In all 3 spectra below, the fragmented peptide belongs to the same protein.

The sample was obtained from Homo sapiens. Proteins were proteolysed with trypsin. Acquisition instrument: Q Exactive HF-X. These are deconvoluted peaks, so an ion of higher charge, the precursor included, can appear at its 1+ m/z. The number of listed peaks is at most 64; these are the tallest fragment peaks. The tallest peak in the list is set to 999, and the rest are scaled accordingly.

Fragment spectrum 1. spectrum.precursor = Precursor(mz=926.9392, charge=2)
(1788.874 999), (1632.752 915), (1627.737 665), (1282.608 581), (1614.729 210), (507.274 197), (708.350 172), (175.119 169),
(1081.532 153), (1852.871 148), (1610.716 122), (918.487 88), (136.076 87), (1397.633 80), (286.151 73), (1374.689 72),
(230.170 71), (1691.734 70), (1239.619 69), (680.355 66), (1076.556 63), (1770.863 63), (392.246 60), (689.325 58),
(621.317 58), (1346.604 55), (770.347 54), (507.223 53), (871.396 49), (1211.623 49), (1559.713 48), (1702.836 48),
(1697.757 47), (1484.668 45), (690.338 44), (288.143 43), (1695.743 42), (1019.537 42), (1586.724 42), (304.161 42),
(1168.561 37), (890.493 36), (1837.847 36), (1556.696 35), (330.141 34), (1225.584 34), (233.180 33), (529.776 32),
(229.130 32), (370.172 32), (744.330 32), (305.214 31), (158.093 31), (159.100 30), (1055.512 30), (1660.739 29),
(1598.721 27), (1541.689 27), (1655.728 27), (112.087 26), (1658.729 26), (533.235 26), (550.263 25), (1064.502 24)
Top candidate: [TMTpro]-SDGGSPITGYYM[Oxidation]ER
Match confidence: 0.99
Other candidates: none
Annotated peaks: y12-CH4SO+ 1282.608; b2+ 507.274; b5+ 708.350; y1+ 175.119; y9-CH4SO+ 1081.532; precursor+ 1852.871; b7+ 918.487; Y immonium 136.076; y13-CH4SO+ 1397.633; y2-H2O+ 286.151; b10+ 1239.619; a5+ 680.355; b9+ 1076.556; b1+ 392.246; b4+ 621.317; y12+ 1346.604; y6-CH4SO+ 770.347; y7-CH4SO+ 871.396; a10+ 1211.623; b5-H2O+ 690.338; b8+ 1019.537; y2+ 304.161; y10-CH4SO+ 1168.561; a7+ 890.493; y11-CH4SO+ 1225.584; intact tag 305.214; y1-NH3+ 158.093; b13-H2O+ 1660.739; R-NH3 immonium 112.087; y4-CH4SO+ 550.263

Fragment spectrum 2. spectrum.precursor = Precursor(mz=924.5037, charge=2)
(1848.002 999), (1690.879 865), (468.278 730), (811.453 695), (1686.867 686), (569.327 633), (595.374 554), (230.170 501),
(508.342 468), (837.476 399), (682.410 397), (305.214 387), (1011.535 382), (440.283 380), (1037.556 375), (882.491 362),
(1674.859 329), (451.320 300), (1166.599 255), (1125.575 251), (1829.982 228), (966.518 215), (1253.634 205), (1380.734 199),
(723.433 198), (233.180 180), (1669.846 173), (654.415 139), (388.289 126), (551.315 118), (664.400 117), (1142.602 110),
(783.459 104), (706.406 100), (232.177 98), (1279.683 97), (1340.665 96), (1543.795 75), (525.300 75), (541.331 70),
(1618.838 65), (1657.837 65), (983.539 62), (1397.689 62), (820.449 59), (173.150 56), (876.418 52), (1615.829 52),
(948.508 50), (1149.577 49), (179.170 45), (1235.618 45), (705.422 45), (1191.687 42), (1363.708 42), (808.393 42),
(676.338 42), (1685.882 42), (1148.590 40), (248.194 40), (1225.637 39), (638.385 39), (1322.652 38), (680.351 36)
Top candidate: [TMTpro]-YTIEAENQSGK[TMTpro]
Match confidence: 0.99
Other candidates: none
Annotated peaks: precursor+ 1848.002; b1+ 468.278; b4+ 811.453; b2+ 569.327; y3+ 595.374; y2+ 508.342; y5+ 837.476; b3+ 682.410; intact tag 305.214; b6+ 1011.535; a1+ 440.283; y7+ 1037.556; b5+ 882.491; y1+ 451.320; y8+ 1166.599; b7+ 1125.575; y6+ 966.518; b8+ 1253.634; y10+ 1380.734; y4+ 723.433; a3+ 654.415; b2-H2O+ 551.315; b3-H2O+ 664.400; a4+ 783.459; y4-NH3+ 706.406; y9+ 1279.683; b9+ 1340.665; a2+ 541.331; a6+ 983.539; b10+ 1397.689; y5-NH3+ 820.449; y6-H2O+ 948.508; y8-NH3+ 1149.577; b8-H2O+ 1235.618; y4-H2O+ 705.422; y10-NH3+ 1363.708; y8-H2O+ 1148.590; a8+ 1225.637; b9-H2O+ 1322.652

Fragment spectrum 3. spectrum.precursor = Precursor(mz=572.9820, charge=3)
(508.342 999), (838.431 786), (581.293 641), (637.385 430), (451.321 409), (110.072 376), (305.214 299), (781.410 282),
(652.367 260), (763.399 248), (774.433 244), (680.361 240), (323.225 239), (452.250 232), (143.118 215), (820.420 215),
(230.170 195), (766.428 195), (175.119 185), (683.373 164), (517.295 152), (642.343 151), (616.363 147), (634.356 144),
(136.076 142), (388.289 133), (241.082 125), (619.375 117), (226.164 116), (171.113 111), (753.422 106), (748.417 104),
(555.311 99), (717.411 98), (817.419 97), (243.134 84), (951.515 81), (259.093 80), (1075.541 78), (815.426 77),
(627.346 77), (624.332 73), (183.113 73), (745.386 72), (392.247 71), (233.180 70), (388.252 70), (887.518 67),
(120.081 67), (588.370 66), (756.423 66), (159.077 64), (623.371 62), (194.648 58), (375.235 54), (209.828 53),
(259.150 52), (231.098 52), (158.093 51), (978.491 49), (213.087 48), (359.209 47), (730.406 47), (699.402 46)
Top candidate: [TMTpro]-M[Oxidation]EVTGLEEGK[TMTpro]
Match confidence: 0.99
Other candidates: none
Annotated peaks: y2+ 508.342; b5+ 838.431; b2+ 581.293; y3+ 637.385; y1+ 451.321; intact tag 305.214; b4+ 781.410; a3+ 652.367; b4-H2O+ 763.399; b5-CH4SO+ 774.433; b3+ 680.361; b1+ 452.250; int. GL-CO 143.118; b5-H2O+ 820.420; y4+ 766.428; b2-CH4SO+ 517.295; b3-CH4SO+ 616.363; int. EE-H2O 241.082; y3-H2O+ 619.375; y1++ 226.164; int. GL 171.113; y4-H2O+ 748.417; b4-CH4SO+ 717.411; int. LE 243.134; b6+ 951.515; int. EE 259.093; b6-CH4SO+ 887.518; int. TG 159.077; int. EE-CO 231.098

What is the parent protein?
Titin (TTN, Q8WZ42).